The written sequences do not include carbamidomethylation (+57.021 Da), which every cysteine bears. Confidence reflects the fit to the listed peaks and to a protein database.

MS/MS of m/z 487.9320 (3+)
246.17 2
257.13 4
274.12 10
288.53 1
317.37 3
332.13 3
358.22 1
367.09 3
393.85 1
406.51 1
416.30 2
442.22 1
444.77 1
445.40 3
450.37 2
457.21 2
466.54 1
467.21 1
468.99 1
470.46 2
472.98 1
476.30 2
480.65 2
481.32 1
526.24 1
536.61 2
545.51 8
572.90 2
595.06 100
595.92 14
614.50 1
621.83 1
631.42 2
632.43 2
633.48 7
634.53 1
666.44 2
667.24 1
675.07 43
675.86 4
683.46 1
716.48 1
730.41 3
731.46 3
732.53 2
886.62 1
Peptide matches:
- LCVEEVVGMLGKK, probability 99%
Explained intensity: 73%
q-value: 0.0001
Precursor neutral mass: 1460.774 Da
Stretches of unproven order: G8-M9, L10-K13
Fragment annotation:
* 246.17 = a2+
* 274.12 = b2+
* 317.37 = y6++
* 367.09 = y7++
* 416.30 = y8++
* 445.40 = y4+
* 545.51 = y10++
* 595.06 = y11++
* 633.48 = y6+
* 634.53 = y6+ isotope
* 675.07 = y12++
* 730.41 = b6+

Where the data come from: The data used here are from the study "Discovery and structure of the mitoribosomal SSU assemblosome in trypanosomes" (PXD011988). The material is from Trypanosoma brucei brucei TREU927. Experimental condition: strain: TREU927; material: affinity-purified mitoribosomal small subunit assembly intermediate. Proteins were cut into peptides with trypsin. The mass spectrometer was LTQ Orbitrap Elite. Fragments were measured at unit resolution, so match them within 0.5 m/z.